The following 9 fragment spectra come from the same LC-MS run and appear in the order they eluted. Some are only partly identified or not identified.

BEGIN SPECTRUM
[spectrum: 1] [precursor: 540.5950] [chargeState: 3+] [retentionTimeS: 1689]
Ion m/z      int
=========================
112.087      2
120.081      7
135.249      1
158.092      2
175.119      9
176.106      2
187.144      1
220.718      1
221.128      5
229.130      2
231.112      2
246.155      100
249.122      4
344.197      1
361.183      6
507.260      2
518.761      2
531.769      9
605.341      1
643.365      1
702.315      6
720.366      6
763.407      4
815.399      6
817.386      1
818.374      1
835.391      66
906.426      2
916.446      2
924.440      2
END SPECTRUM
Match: HDGASSDGHLAHIFR
Estimated probability: 60%
Observed mass: 1618.763 Da
Identified fragments: 112.087 [imm R-NH3], 120.081 [imm F], 158.092 [y1-NH3], 175.119 [y1], 643.365 [y5]

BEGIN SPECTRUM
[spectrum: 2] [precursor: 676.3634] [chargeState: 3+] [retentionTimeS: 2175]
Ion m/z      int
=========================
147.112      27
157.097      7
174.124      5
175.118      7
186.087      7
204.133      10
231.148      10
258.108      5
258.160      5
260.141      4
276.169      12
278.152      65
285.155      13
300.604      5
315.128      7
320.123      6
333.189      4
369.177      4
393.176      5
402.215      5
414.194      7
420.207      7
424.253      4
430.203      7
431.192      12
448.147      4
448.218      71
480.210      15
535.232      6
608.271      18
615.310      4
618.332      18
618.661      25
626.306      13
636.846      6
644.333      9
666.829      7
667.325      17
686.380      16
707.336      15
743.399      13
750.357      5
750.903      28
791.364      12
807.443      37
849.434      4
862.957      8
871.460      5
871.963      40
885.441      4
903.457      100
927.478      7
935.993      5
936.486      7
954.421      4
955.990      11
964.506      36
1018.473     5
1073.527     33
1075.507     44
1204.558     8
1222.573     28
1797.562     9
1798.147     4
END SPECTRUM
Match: VGQEIEVRPGIVSKDSEGK
Estimated probability: 99%
Modified residues: none | Theoretical neutral mass: 2026.0695 Da | Protein: Eukaryotic translation initiation factor 2 subunit 3 (EIF2S3, P41091) | Observed mass: 2026.068 Da
Identified fragments: 147.112 [y1], 157.097 [b2], 204.133 [y2], 285.155 [b3], 315.128 [int(GQE)], 414.194 [b4], 420.207 [y4], 535.232 [y5], 636.846 [y12++], 686.380 [y13++], 750.357 [y7], 750.903 [y14++], 807.443 [y15++], 849.434 [y8], 862.957 [y16-H2O++], 871.963 [y16++], 927.478 [y17-NH3++], 935.993 [y17++], 936.486 [y17++ 13C], 955.990 [y18-NH3++], 964.506 [y18++]
Likely interfering peptide: KFGDPVVQSDMK, charge 2, m/z 675.84; its peaks: 276.169 [b2], 278.152 [y2], 333.189 [b3], 393.176 [y3], 448.218 [b4], 480.210 [y4], 608.271 [y5], 644.333 [b6], 707.336 [y6], 871.460 [b8], 903.457 [y8], 1073.527 [b10], 1075.507 [y10], 1204.558 [b11], 1222.573 [y11]

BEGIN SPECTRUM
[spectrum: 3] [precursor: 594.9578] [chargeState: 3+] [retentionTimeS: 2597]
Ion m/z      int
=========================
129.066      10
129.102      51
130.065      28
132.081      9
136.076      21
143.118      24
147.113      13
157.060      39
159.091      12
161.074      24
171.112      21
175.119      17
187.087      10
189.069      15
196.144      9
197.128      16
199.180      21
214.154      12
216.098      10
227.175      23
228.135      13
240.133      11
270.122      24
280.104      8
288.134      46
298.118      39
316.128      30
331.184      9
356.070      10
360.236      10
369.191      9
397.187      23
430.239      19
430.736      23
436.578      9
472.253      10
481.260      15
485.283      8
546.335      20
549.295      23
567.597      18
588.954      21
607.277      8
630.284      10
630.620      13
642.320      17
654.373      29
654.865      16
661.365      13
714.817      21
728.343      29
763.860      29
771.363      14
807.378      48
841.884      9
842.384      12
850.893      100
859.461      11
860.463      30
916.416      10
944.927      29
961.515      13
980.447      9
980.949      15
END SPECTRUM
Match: QLLSQMEEKEEQYK
Estimated probability: 90%
Modified residues: none | Theoretical neutral mass: 1781.8506 Da | Protein: Golgin subfamily A member 4 (GOLGA4, Q13439) | Observed mass: 1781.852 Da
Identified fragments: 129.102 [y1-H2O], 136.076 [imm Y], 147.113 [y1], 214.154 [a2], 588.954 [precursor-H2O+++], 607.277 [y9++], 714.817 [y11++], 728.343 [b12-H2O++], 771.363 [y12++], 807.378 [y6-NH3]

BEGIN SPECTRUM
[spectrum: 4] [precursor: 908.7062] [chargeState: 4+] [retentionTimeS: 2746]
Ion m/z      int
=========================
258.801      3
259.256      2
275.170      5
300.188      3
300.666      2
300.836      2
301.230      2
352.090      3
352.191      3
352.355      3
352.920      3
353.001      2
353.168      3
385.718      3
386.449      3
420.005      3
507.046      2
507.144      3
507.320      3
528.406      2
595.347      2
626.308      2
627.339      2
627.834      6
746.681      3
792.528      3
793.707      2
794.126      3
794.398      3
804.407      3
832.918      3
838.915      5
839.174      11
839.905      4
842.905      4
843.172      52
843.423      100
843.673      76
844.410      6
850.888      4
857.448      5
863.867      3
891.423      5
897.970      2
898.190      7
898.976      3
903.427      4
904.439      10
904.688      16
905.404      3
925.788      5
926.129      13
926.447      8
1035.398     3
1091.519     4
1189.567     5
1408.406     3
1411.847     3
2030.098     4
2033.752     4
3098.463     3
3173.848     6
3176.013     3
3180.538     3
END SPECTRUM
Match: FDPLLRDSPGRPVPVATETSSMHGANETPSGRPR
Estimated probability: 60%
Observed mass: 3630.796 Da
Identified fragments: 385.718 [y7++], 627.834 [b11++], 842.905 [y16++], 857.448 [b7], 904.439 [precursor-NH3++++], 904.688 [precursor-NH3++++ 13C], 925.788 [y27+++], 926.129 [y27+++ 13C], 1091.519 [y21++], 1189.567 [y23++]

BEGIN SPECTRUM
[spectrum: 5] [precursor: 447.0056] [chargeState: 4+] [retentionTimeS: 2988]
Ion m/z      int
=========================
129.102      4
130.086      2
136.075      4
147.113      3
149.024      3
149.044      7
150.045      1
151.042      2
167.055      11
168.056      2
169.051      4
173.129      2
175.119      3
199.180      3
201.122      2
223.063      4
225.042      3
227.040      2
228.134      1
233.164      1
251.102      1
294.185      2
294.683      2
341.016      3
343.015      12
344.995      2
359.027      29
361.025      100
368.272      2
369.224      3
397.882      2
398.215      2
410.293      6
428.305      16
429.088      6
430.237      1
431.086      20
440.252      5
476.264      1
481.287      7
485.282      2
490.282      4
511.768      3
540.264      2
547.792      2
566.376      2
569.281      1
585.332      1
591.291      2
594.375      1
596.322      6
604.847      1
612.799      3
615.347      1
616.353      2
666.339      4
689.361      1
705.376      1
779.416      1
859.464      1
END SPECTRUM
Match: RGIPGLPDGRFHLPPR
Estimated probability: 90%
Modified residues: none | Theoretical neutral mass: 1783.9958 Da | Protein: Multifunctional protein CAD (CAD, P27708) | Observed mass: 1783.993 Da
Identified fragments: 175.119 [y1], 369.224 [y3], 397.882 [y10+++], 398.215 [y10+++ 13C], 481.287 [b5], 490.282 [y8++], 547.792 [y9++], 566.376 [a6], 594.375 [b6], 596.322 [y10++]

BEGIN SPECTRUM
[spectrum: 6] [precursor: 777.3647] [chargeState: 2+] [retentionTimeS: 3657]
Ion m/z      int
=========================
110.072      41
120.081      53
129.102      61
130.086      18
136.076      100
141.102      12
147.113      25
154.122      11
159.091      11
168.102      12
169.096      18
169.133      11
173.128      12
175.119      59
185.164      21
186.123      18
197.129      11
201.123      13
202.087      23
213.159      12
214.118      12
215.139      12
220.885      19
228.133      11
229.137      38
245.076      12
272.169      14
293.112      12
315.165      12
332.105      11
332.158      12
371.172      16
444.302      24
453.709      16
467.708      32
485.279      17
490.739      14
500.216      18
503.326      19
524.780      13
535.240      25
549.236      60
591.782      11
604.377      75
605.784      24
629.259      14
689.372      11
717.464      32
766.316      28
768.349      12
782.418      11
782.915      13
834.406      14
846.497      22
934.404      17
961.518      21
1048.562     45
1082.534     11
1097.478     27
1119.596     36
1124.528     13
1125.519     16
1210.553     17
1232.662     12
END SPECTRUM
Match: [Gln->pyro-Glu]-QGIYEEYEDIRR
Estimated probability: 90%
Modified residues: cyclisation to pyroglutamate on the N-terminus | Theoretical neutral mass: 1552.7158 Da | Protein: Tyrosine-protein phosphatase non-receptor type 9 (PTPN9, P43378) | Observed mass: 1552.715 Da
Identified fragments: 136.076 [imm Y], 175.119 [y1], 444.302 [y3], 490.739 [y7++], 768.349 [precursor-H2O++], 834.406 [y6-NH3]

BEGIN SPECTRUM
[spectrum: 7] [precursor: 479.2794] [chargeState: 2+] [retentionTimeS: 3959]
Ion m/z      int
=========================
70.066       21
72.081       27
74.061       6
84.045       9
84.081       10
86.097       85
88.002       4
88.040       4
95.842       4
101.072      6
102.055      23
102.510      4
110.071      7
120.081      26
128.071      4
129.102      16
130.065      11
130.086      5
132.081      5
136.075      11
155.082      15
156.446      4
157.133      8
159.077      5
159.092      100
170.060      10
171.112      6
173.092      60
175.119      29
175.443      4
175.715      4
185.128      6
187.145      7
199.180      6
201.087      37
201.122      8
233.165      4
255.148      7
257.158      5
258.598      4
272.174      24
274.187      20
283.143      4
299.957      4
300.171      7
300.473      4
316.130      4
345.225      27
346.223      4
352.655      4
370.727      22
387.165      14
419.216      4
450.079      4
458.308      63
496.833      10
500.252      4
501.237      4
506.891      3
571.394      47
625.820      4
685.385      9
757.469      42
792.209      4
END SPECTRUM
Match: AEWLLAVR
Estimated probability: 99%
Modified residues: none | Theoretical neutral mass: 956.5444 Da | Protein: L-aminoadipate-semialdehyde dehydrogenase-phosphopantetheinyl transferase (AASDHPPT, Q9NRN7) | Observed mass: 956.544 Da
Identified fragments: 72.081 [imm V], 84.045 [imm E-H2O], 86.097 [imm L/I], 102.055 [imm E], 157.133 [int(LA-CO)], 159.092 [imm W], 171.112 [int(AV)], 173.092 [a2], 175.119 [y1], 185.128 [int(LA)], 201.087 [b2], 257.158 [y2-NH3], 272.174 [int(WL-CO)], 274.187 [y2], 300.171 [int(WL)], 316.130 [int(EW)], 345.225 [y3], 370.727 [y6-NH3++], 387.165 [b3], 458.308 [y4], 500.252 [b4], 571.394 [y5], 757.469 [y6]

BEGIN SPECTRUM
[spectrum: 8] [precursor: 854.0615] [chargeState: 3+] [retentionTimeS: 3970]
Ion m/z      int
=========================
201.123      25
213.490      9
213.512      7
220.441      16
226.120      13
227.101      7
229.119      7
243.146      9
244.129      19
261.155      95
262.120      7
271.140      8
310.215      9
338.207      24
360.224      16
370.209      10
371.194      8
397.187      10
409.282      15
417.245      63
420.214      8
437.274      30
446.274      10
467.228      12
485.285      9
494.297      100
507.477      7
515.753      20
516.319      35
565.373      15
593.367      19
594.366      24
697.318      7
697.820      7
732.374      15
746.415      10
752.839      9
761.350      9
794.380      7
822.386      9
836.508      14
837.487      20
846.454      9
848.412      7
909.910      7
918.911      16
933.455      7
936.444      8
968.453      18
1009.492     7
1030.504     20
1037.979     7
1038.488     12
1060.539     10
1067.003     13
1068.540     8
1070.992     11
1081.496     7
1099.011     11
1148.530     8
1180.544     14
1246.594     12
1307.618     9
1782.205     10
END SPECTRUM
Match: SLYGGFVEWQM[Oxidation]GEQADGKDSIAR
Estimated probability: 90%
Modified residues: oxidation on M11 | Theoretical neutral mass: 2559.1700 Da | Protein: Diphosphomevalonate decarboxylase (MVD, P53602) | Observed mass: 2559.163 Da
Identified fragments: 201.123 [b2], 446.274 [y4], 697.318 [y13++], 697.820 [y13++ 13C], 746.415 [y7], 752.839 [y14-NH3++], 761.350 [y14++], 909.910 [y16-H2O++], 918.911 [y16++], 936.444 [y17-CH4SO++], 968.453 [y17++], 1060.539 [y10], 1067.003 [y20-CH4SO++], 1099.011 [y20++], 1148.530 [y21-CH4SO++], 1180.544 [y21++], 1246.594 [y12]

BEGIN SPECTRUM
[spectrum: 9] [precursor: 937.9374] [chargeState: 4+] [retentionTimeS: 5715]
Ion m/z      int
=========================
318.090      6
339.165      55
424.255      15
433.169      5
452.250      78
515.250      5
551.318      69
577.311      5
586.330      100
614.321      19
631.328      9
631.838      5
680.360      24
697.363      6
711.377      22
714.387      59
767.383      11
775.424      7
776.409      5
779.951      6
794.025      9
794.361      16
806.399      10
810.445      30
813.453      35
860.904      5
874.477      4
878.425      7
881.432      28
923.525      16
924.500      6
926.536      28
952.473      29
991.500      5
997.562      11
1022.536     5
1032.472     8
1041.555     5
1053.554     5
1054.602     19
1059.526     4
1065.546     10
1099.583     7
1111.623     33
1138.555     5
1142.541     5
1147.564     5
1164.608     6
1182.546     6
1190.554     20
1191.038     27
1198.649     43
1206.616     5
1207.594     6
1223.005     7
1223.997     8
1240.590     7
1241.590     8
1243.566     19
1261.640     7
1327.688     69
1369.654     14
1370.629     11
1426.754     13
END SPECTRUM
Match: [Acetyl]-ATRSPGVVISDDEPGYDLDLFCIPNHYAEDLER
Estimated probability: 60%
Observed mass: 3747.720 Da
Identified fragments: 515.250 [y4-NH3], 711.377 [b7], 810.445 [b8], 923.525 [b9], 1032.472 [y8], 1190.554 [y20++], 1243.566 [y10], 1369.654 [b13]

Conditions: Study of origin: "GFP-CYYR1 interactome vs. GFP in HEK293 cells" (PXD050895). Sampled organism(s): Homo sapiens. Experimental condition: strain: HEK293; material: cell lysate; extract: GFP-Trap affinity pull-down. Digestion of the proteins employed trypsin. Instrument: Q Exactive HF-X, HCD.